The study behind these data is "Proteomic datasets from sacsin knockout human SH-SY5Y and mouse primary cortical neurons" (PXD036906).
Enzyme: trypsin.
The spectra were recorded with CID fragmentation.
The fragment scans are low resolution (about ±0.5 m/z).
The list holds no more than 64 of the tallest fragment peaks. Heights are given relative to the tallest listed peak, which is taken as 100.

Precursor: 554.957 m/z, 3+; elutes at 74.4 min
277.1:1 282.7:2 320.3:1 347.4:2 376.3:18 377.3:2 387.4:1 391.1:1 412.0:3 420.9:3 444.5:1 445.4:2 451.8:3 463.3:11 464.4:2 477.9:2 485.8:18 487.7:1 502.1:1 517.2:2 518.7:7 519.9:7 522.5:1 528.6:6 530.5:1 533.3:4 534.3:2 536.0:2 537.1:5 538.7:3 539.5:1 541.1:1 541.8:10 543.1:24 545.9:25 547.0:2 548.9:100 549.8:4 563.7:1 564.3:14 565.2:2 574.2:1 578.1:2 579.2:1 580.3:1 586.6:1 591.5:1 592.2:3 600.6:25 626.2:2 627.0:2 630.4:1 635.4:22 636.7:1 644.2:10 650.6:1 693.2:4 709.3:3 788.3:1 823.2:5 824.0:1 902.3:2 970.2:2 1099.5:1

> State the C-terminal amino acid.
Lysine, K.

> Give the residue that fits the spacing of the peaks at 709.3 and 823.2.
With a residue mass of 114.0, asparagine (N) matches the gap of 113.9.

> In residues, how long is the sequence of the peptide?
10 residues in total.

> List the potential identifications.
(+229.16)-GYQMNFETSK(+229.16)
Match probability: 0.99
Alternatives: n/a

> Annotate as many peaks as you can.
376.3 is y1+; 463.3 is y2+; 564.3 is y3+; 693.2 is y4+; 347.4 is y4++; 420.9 is y5++; 543.1 is y7++; 709.3 is b4+; 823.2 is b5+; 485.8 is b6++; 600.6 is b8++; 644.2 is b9++; 445.4 is y2-H2O+; 635.4 is b9-H2O++; 548.9 is precursor-H2O+++; 377.3 is y1+ iso1; 464.4 is y2+ iso1; 565.2 is y3+ iso1; 824.0 is b5+ iso1

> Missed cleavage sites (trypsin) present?
Zero missed sites.

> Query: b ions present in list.
b4, b5, b6, b8 and b9.

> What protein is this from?
Non-selective voltage-gated ion channel VDAC1 (Vdac1, Q60932), residues 165 to 174.

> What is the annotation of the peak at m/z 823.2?
m/z 823.2 represents b5+, namely the first 5 residues (GYQMN), charge 1+.